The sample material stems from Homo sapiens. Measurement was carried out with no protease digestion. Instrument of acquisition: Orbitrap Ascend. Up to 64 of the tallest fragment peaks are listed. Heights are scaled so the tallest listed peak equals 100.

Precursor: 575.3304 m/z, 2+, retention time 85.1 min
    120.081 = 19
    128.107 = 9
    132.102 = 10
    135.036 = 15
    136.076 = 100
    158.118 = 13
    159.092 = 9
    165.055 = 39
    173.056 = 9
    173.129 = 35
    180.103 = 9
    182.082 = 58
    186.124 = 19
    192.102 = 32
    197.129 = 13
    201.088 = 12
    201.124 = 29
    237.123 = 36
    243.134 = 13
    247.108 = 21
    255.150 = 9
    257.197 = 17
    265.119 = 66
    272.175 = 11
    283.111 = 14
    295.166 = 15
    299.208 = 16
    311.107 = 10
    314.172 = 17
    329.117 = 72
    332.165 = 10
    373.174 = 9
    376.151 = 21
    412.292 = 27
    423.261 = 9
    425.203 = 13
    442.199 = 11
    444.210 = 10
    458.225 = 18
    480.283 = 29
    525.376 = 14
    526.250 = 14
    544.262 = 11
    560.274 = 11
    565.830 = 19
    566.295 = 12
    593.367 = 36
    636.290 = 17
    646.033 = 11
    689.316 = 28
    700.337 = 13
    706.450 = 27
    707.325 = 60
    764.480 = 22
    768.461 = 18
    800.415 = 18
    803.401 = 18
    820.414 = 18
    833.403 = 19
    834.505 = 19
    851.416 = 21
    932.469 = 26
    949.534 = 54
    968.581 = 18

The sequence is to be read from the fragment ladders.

The precursor ion (m/z 575.3304, charge 2+) has a neutral mass of 1148.646 Da.

y series, C-terminal end first, starting from the mass of water plus a proton (19.018):
y1 182.082: +163.064 = Y
y2 295.166: +113.084 = L/I
y3 423.261: +128.095 = K
y4 480.283: +57.022 = G
y5 593.367: +113.084 = L/I
y6 706.450: +113.083 = L/I
y? 834.505: +128.055 = possibly Q, or A + G (order not shown)
y? 949.534: +115.029 = D
Beyond the last y ion, up to the whole peptide (MH+): 200.12 = possibly L/I + S, or T + V (order not shown)

b series, read from the N-terminus, starting from a proton (1.007):
b2 201.124: +200.117 = possibly L/I + S, or T + V (order not shown)
b4 373.174: +172.050 = possibly D + G (order not shown)
b5 444.210: +71.036 = A
b? 968.581: +524.371 = an unread stretch
MH+ minus water minus the last b ion: 163.06 = Y

From b 373.174, y 834.505 and the neutral mass: 57.02 = G

That gives <gap 200.117>DGALLGKLY; these steps do not settle the rest. Each L may be isoleucine.

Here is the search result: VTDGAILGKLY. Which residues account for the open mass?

Gap 200.117 -> VT (200.116)
Its calculated mass is 1148.644 Da, and the precursor gives 1148.646.

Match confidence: 0.99
Peaks accounted for: 136.076 imm. Y; 182.082 y1; 949.534 y9; 593.367 y5; 173.129 a2; 201.124 b2; 480.283 y4; 706.450 y6; 412.292 int. ILGK; 834.505 y8; 968.581 b10; 299.208 int. LGK; 295.166 y2; 444.210 b5; 373.174 b4; 423.261 y3
Looks chimeric with: YTELEAIM[Oxidation]Y, 2+, precursor 574.76. Ions: 265.119 b2; 329.117 y2; 442.199 y3; 636.290 b5; 707.325 b6; 820.414 b7